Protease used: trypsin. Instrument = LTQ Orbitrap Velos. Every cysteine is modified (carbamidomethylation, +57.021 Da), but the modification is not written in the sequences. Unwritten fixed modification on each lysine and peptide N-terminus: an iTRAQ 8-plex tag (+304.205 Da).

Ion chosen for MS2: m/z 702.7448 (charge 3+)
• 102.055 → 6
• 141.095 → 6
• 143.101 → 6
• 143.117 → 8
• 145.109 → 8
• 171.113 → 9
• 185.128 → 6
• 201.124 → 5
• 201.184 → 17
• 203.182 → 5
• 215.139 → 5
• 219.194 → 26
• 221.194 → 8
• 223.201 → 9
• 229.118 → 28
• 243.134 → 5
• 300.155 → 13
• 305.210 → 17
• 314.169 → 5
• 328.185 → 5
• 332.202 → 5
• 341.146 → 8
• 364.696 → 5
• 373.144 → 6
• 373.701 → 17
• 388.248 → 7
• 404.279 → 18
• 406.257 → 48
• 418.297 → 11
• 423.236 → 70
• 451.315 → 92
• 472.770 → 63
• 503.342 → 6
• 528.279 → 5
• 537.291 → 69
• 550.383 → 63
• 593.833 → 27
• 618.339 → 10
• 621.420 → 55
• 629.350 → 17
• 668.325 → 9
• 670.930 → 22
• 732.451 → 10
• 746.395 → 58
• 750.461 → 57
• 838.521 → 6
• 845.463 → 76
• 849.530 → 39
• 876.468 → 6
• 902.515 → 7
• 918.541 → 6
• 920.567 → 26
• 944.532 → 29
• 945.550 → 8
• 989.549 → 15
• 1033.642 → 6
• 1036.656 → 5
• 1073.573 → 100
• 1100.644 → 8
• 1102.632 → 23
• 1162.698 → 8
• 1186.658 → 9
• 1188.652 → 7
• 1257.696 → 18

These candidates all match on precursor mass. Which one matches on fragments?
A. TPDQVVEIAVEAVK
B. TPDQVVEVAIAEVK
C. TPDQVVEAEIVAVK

Choice A (TPDQVVEIAVEAVK). Series b and y, matched ions: 16 for A, 11 for B and 11 for C.

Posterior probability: 99%
Peak identities:
451.315 y1
550.383 y2
621.420 y3
750.461 y4
849.530 y5
920.567 y6
1033.642 y7
1162.698 y8
406.257 b1
618.339 b3
746.395 b4
845.463 b5
944.532 b6
1073.573 b7
1186.658 b8
1257.696 b9
732.451 y4-H2O
143.117 internal AV-CO
171.113 internal AV
185.128 internal IA
201.124 internal VE-CO
215.139 internal EI-CO
229.118 internal VE
243.134 internal EI
300.155 internal AVE
314.169 internal EIA
328.185 internal VVE
341.146 internal PDQ
668.325 internal PDQVVE
102.055 imm. E
305.210 intact tag